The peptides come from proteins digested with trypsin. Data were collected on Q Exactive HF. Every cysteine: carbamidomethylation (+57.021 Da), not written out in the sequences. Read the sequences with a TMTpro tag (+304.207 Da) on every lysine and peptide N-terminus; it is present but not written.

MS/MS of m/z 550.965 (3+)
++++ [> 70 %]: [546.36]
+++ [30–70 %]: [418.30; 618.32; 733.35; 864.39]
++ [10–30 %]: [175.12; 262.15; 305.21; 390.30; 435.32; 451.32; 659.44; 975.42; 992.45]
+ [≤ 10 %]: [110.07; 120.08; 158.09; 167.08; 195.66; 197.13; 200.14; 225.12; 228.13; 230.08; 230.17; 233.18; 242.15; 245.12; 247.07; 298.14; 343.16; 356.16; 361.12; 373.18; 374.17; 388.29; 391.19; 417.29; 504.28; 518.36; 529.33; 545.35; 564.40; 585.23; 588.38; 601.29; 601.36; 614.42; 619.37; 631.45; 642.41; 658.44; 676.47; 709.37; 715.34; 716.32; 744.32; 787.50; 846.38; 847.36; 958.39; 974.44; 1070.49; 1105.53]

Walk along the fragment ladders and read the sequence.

Charge 3+ and m/z 550.965 put the neutral mass of the precursor at 1649.873 Da.

For the y series, read from the C-terminus and start from water plus a proton (19.018):
y1 175.12: +156.10 = R
y2 262.15: +87.03 = S
y3 391.19: +129.04 = E
y4 504.28: +113.09 = L/I
y5 618.32: +114.04 = N
y6 733.35: +115.03 = D
y7 864.39: +131.04 = M
y8 992.45: +128.06 = Q
y9 1105.53: +113.08 = L/I
The whole peptide (MH+) lies 545.35 above the last y ion, matching a gap that fits L/I + Q, after taking off the terminal +304.21 (order open)

The b ladder begins at 1.007 (a proton) and is read from the N-terminus:
b1 418.30: +417.29 = L/I with the terminal +304.21
b2 546.36: +128.06 = Q
b3 659.44: +113.08 = L/I
b4 787.50: +128.06 = Q

The matched peptide reads LQLQMDNLESR and has a calculated mass of 1649.873 Da. The mass differences alone cannot distinguish L from I.

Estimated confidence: 99%
Fragment annotation:
y1-NH3: 158.09
y1: 175.12
int. NL-CO: 200.14
int. NL: 228.13
int. DN: 230.08
int. QL: 242.15
y2-NH3: 245.12
int. MD: 247.07
y2: 262.15
cleaved tag: 305.21
int. DNL: 343.16
int. MDN: 361.12
y3-H2O: 373.18
y3-NH3: 374.17
a1: 390.30
y3: 391.19
b1: 418.30
y4: 504.28
a2: 518.36
b2-NH3: 529.33
b2: 546.36
y5-NH3: 601.29
y5: 618.32
a3: 631.45
b3-NH3: 642.41
b3: 659.44
y6-H2O: 715.34
y6-NH3: 716.32
y6: 733.35
b4: 787.50
y7-H2O: 846.38
y7-NH3: 847.36
y7: 864.39
y8-H2O: 974.44
y8-NH3: 975.42
y8: 992.45
y9: 1105.53